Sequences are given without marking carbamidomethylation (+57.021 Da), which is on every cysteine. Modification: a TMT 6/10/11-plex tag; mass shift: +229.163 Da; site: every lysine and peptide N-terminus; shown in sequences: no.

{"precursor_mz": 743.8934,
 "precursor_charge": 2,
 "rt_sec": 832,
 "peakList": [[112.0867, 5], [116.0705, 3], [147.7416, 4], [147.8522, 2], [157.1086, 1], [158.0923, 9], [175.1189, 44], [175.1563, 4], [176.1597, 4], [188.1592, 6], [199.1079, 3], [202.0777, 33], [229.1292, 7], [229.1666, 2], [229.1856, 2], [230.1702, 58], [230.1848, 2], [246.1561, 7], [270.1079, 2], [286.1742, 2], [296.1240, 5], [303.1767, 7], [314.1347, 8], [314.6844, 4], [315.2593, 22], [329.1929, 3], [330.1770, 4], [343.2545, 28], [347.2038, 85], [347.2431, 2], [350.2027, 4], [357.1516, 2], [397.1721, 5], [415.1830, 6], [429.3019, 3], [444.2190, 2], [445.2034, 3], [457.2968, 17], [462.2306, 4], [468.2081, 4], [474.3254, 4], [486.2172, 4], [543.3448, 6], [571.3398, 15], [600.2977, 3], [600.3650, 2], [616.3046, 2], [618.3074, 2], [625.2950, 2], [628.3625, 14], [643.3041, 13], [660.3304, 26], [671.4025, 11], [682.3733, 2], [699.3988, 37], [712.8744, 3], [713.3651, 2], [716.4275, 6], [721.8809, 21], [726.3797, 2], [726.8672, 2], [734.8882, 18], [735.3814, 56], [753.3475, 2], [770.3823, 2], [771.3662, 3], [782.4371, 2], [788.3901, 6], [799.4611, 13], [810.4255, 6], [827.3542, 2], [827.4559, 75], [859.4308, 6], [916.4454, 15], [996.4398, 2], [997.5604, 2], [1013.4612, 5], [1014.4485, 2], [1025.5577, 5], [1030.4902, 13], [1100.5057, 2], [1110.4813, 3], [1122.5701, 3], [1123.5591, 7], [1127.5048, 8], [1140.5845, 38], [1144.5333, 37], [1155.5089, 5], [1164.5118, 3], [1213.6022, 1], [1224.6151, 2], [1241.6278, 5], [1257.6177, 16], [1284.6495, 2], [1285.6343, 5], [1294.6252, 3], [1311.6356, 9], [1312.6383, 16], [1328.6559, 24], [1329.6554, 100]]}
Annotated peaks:
y3: 347.2038
b6: 827.4559
intact tag: 230.1702
precursor-NH3++: 735.3814
y1: 175.1189
b9: 1140.5845
y11: 1144.5333
b5: 699.3988
b1: 343.2545
y6: 660.3304
a1: 315.2593
precursor-H2O++: 734.8882
b2: 457.2968
y9: 916.4454
b3: 571.3398
b4: 628.3625
y6-NH3: 643.3041
a6: 799.4611
y10: 1030.4902
a5: 671.4025
y1-NH3: 158.0923
internal-PTD: 314.1347
y11-NH3: 1127.5048
y2-NH3: 229.1292
y2: 246.1561
b9-NH3: 1123.5591
b6-NH3: 810.4255
internal-PTDT: 415.1830
y8: 859.4308
y7: 788.3901
a3: 543.3448
y10-NH3: 1013.4612
b8: 1025.5577
R-NH3 immonium: 112.0867
b10: 1241.6278
internal-PTD-H2O: 296.1240
y4: 462.2306
internal-PTDTA: 486.2172
y3-NH3: 330.1770
y4-NH3: 445.2034
a2: 429.3019
y7-NH3: 771.3662
y3-H2O: 329.1929
internal-PT: 199.1079
b9-H2O: 1122.5701
a4: 600.3650
y4-H2O: 444.2190
y7-H2O: 770.3823
b10-NH3: 1224.6151
internal-NNGA: 357.1516
a8: 997.5604
b5-NH3: 682.3733
y1-H2O: 157.1086
Possible sequences:
1) LNNGAQPTDTAR	near certain
Modifications: only the fixed ones
Monoisotopic mass: 1485.7739 Da
Error: -1.1 ppm
Share of listed intensity explained: 70%
Cleavages seen: 10 of 11

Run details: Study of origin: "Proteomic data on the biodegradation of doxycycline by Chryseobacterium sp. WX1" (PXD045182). Organism of origin: Chryseobacterium sp. P567. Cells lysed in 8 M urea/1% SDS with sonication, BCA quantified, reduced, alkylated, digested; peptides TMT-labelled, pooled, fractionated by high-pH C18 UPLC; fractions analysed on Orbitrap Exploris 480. Sample conditions: strain: WX1; material: cells; time: 24 h; medium: doxycycline degradation medium. Proteins were cut into peptides with trypsin. Measured on Orbitrap Exploris 480 (HCD).